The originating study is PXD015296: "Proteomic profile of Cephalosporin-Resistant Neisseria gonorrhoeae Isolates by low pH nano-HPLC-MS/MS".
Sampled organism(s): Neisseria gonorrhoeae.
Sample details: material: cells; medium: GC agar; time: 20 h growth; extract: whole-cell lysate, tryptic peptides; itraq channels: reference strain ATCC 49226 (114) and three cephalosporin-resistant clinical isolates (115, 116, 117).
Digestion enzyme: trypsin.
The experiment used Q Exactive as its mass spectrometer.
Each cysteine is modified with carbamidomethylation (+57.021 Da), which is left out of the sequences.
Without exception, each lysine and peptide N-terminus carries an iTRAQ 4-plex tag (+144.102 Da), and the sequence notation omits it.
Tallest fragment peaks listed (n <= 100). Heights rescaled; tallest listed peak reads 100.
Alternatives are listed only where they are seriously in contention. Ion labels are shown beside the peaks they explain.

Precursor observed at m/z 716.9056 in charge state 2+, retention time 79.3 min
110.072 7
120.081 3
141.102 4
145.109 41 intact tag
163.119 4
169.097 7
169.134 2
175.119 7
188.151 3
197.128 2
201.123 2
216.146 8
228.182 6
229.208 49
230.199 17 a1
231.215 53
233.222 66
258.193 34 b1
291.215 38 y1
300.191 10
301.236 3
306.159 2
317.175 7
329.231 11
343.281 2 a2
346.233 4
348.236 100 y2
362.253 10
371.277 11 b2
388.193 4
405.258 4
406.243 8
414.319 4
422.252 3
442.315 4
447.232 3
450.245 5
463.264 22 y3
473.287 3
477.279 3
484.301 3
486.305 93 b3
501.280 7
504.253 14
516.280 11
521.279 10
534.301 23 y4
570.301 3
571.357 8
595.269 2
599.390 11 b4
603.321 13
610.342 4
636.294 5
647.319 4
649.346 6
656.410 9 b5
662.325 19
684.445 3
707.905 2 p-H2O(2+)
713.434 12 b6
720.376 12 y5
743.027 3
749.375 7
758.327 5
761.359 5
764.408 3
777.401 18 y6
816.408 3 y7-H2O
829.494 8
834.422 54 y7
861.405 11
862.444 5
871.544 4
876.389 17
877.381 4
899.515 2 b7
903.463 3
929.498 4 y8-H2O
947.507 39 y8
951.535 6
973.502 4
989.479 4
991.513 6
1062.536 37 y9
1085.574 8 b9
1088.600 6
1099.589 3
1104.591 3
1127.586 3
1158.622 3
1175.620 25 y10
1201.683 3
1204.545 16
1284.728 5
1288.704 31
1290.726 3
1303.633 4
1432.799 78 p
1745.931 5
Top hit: LIDLGGWADGK
Reliability: secure, 99%
Competing matches: -
Formula: C60[13C]6H105N15[15N]2O18
Precursor error: +0.1 ppm
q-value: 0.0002
Species: Neisseria gonorrhoeae
Measured neutral mass: 1431.797 Da
Order taken from the database: none